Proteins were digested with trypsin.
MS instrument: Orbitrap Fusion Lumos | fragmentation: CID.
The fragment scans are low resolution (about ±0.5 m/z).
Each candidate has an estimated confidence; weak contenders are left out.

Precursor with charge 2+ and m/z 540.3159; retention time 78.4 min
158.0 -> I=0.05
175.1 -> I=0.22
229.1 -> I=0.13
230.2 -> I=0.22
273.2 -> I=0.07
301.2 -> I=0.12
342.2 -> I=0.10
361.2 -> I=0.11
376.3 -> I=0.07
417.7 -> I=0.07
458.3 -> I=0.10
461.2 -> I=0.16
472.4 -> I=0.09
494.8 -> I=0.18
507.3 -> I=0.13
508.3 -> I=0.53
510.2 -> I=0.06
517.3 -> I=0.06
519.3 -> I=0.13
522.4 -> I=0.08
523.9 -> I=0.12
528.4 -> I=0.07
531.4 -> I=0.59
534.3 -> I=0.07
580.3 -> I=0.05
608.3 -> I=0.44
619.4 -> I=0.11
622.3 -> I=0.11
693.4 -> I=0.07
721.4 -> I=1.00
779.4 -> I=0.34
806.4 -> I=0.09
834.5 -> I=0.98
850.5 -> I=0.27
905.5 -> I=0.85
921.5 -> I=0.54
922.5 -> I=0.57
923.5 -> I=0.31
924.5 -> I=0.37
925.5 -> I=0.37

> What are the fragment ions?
{"y1": 175.1, "y4": 472.4, "y5": 619.4, "y6": 779.4, "b1": 301.2, "b2": 461.2, "b3": 608.3, "b4": 721.4, "b5": 834.5, "b6": 905.5, "y1-NH3": 158.0, "y2-NH3": 229.1, "y3-NH3": 342.2, "a1": 273.2, "a3": 580.3, "a4": 693.4, "a5": 806.4, "precursor-H2O++": 531.4}

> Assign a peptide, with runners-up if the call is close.
- [+229.1629]-AC[+57.0215]FLLAR (confident, 99%)

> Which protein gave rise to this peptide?
SH3 domain and tetratricopeptide repeat-containing protein 1 (SH3TC1, Q8TE82), residues 667 to 673.